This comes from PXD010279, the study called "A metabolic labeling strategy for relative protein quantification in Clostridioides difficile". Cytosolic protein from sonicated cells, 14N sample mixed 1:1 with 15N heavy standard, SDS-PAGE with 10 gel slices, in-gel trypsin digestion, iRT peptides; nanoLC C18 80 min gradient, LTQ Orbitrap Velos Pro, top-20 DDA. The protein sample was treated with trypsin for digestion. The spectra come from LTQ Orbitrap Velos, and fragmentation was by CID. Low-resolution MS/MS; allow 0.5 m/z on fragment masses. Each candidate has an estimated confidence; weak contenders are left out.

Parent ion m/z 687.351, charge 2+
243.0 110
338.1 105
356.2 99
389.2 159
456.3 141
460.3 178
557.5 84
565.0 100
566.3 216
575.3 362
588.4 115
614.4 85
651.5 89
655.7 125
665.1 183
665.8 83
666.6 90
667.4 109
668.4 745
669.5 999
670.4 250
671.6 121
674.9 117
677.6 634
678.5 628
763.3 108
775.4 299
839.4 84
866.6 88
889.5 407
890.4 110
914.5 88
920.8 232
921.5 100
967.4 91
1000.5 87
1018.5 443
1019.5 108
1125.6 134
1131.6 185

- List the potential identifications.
  ELIENSIDAGANK (prob. 99%)

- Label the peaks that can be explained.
  389.2 is y4, 460.3 is y5 +A, 575.3 is y6 +D, 775.4 is y8 +SI, 889.5 is y9 +N, 1018.5 is y10 +E, 1131.6 is y11 +I, 566.3 is y11++, 356.2 is b3 +ELI, 914.5 is b8, 1000.5 is y10-H2O, 668.4 is b6-H2O, 890.4 is y9 isotope, 1019.5 is y10 isotope

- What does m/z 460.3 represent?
  m/z 460.3 is due to y5, that is, the last 5 residues (AGANK), charge 1+.

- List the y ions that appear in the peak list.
  y4, y5, y6, y8, y9, y10 and y11.

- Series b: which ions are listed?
  b3 and b8.